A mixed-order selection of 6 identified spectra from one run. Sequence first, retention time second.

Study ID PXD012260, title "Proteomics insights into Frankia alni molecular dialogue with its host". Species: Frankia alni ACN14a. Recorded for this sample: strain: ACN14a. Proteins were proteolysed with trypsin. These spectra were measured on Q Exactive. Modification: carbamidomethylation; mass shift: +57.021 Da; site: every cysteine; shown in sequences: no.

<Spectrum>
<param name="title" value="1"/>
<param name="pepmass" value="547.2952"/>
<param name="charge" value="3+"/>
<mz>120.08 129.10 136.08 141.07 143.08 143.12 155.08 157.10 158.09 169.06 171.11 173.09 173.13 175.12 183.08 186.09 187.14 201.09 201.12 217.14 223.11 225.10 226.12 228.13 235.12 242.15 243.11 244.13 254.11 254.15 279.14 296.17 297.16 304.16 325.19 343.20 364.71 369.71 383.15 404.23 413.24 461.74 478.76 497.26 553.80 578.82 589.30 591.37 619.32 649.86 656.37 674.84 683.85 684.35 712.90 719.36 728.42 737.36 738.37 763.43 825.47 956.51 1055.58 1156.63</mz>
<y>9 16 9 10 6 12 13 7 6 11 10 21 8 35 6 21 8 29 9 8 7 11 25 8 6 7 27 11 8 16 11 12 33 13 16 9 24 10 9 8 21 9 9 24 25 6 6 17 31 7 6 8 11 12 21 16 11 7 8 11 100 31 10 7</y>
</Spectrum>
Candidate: ANGVAATVMPHGVLFR
Confidence in the match: confident
Interpreted peaks: {"175.12": "y1", "728.42": "y6", "364.71": "y6(2+)", "825.47": "y7", "413.24": "y7(2+)", "956.51": "y8", "478.76": "y8(2+)", "1055.58": "y9", "1156.63": "y10", "578.82": "y10(2+)", "649.86": "y12(2+)", "186.09": "b2", "243.11": "b3", "169.06": "b2-NH3", "225.10": "b3-H2O", "158.09": "a2", "226.12": "internal AAT-H2O", "228.13": "internal GVA", "242.15": "internal VAA", "244.13": "internal AAT", "343.20": "internal VAAT", "120.08": "immonium F"}
tR = 45.8 min

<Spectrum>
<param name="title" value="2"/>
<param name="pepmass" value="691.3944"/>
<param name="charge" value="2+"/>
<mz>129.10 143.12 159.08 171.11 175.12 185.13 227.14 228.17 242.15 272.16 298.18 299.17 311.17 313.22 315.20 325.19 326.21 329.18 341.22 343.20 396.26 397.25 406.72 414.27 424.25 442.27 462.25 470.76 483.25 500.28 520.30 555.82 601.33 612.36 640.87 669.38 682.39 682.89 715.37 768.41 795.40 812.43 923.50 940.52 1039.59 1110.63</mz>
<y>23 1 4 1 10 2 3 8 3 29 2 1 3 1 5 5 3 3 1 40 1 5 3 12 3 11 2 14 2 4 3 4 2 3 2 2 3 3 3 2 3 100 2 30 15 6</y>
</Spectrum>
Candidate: TGLAVKPNTPVER
Confidence in the match: confident
Interpreted peaks: {"175.12": "y1", "500.28": "y4", "601.33": "y5", "715.37": "y6", "812.43": "y7", "406.72": "y7(2+)", "940.52": "y8", "470.76": "y8(2+)", "1039.59": "y9", "520.30": "y9(2+)", "1110.63": "y10", "555.82": "y10(2+)", "612.36": "y11(2+)", "640.87": "y12(2+)", "159.08": "b2", "272.16": "b3", "343.20": "b4", "442.27": "b5", "483.25": "y4-NH3", "795.40": "y7-NH3", "923.50": "y8-NH3", "462.25": "y8-NH3(2+)", "325.19": "b4-H2O", "424.25": "b5-H2O", "315.20": "a4", "414.27": "a5", "682.39": "precursor-H2O(2+)", "682.89": "precursor-NH3(2+)", "143.12": "internal GL-CO", "171.11": "internal GL", "185.13": "internal LA", "228.17": "internal VK", "242.15": "internal GLA", "298.18": "internal TPV", "341.22": "internal GLAV", "396.26": "internal AVKP"}
tR = 23.5 min

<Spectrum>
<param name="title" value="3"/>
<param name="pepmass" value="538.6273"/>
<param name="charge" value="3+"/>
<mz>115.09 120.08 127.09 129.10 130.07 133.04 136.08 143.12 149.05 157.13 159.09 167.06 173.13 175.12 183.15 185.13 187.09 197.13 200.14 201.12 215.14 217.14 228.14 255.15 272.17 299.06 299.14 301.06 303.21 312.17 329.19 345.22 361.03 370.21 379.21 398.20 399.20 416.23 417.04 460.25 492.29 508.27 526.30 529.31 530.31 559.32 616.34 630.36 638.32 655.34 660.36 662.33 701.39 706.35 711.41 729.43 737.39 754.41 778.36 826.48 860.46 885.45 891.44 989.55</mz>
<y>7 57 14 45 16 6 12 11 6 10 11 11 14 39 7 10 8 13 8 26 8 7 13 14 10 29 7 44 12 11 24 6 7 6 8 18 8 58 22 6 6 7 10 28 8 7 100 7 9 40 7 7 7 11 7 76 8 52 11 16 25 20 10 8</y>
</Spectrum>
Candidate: DLKPSNVMLSLSGPR
Confidence in the match: confident
Interpreted peaks: {"175.12": "y1", "272.17": "y2", "329.19": "y3", "416.23": "y4", "529.31": "y5", "616.34": "y6", "729.43": "y7", "860.46": "y8", "655.34": "b6", "754.41": "b7", "885.45": "b8", "255.15": "y2-NH3", "312.17": "y3-NH3", "399.20": "y4-NH3", "638.32": "b6-NH3", "737.39": "b7-NH3", "201.12": "a2", "299.14": "internal PSN", "398.20": "internal PSNV"}
tR = 48.6 min

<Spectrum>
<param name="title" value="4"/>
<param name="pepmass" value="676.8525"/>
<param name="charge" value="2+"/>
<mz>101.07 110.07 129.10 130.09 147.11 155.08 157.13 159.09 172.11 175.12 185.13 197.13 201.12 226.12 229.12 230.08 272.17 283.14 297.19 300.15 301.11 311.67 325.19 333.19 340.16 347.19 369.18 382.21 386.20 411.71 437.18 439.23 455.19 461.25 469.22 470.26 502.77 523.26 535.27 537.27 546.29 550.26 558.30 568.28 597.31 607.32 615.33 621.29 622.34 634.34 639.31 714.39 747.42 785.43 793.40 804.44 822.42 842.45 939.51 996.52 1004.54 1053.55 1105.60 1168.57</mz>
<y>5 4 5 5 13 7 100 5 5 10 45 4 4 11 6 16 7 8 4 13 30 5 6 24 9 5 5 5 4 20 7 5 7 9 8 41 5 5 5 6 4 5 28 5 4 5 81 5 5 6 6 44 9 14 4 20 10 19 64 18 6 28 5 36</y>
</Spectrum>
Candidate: ALDGGPGAVGPQWK
Confidence in the match: confident
Interpreted peaks: {"147.11": "y1", "333.19": "y2", "461.25": "y3", "558.30": "y4", "615.33": "y5", "714.39": "y6", "785.43": "y7", "842.45": "y8", "939.51": "y9", "470.26": "y9(2+)", "996.52": "y10", "1053.55": "y11", "1168.57": "y12", "185.13": "b2", "300.15": "b3", "639.31": "b8", "129.10": "y1-H2O", "130.09": "y1-NH3", "550.26": "b7-H2O", "621.29": "b8-H2O", "157.13": "a2", "155.08": "internal GP", "201.12": "internal LD-CO", "226.12": "internal PQ", "229.12": "internal LD", "230.08": "internal DGG", "283.14": "internal GPQ", "325.19": "internal PGAV", "382.21": "internal VGPQ", "469.22": "internal GPQW", "101.07": "immonium Q", "159.09": "immonium W"}
tR = 38.6 min

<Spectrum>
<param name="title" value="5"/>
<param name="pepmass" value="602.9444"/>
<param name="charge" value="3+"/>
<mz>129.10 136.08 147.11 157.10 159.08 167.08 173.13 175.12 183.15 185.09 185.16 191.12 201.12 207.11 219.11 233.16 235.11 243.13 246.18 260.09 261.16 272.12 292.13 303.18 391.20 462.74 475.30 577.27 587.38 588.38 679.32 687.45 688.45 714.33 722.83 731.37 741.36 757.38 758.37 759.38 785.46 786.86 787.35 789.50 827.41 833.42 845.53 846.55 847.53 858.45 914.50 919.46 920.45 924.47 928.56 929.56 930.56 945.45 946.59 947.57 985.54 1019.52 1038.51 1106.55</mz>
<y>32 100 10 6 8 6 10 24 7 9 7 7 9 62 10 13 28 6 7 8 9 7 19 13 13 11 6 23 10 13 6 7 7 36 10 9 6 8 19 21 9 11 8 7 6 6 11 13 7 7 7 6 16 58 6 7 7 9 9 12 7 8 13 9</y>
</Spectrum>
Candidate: YAGASGDFNPIHWSER
Confidence in the match: confident
Interpreted peaks: {"175.12": "y1", "391.20": "y3", "577.27": "y4", "714.33": "y5", "827.41": "y6", "924.47": "y7", "462.74": "y7(2+)", "1038.51": "y8", "679.32": "y11(2+)", "722.83": "y12(2+)", "786.86": "y14(2+)", "235.11": "b2", "292.13": "b3", "207.11": "a2", "159.08": "internal AS", "260.09": "internal SGD", "136.08": "immonium Y"}
tR = 44.8 min

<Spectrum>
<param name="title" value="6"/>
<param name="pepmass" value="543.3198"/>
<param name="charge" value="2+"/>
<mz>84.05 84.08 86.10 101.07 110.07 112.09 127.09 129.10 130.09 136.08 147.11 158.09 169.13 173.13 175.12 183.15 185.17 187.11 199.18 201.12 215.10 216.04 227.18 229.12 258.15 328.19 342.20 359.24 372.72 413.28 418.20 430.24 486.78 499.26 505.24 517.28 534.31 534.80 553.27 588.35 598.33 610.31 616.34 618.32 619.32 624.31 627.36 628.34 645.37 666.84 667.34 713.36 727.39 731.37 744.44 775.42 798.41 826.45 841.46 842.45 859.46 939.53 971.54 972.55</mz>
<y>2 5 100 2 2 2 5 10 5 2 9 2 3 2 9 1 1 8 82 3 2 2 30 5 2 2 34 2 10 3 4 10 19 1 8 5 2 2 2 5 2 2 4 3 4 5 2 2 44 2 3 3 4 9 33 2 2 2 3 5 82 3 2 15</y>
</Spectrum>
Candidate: ILDVGGRVEK
Confidence in the match: confident
Interpreted peaks: {"147.11": "y1", "588.35": "y5", "645.37": "y6", "744.44": "y7", "372.72": "y7(2+)", "859.46": "y8", "430.24": "y8(2+)", "972.55": "y9", "486.78": "y9(2+)", "227.18": "b2", "342.20": "b3", "939.53": "b9", "129.10": "y1-H2O", "130.09": "y1-NH3", "258.15": "y2-H2O", "627.36": "y6-H2O", "628.34": "y6-NH3", "841.46": "y8-H2O", "842.45": "y8-NH3", "199.18": "a2", "534.31": "precursor-H2O(2+)", "187.11": "internal DV-CO", "201.12": "internal LD-CO", "215.10": "internal DV", "229.12": "internal LD", "328.19": "internal LDV", "84.05": "immonium E-H2O", "84.08": "immonium K-NH3", "86.10": "immonium L/I", "112.09": "immonium R-NH3"}
tR = 23.3 min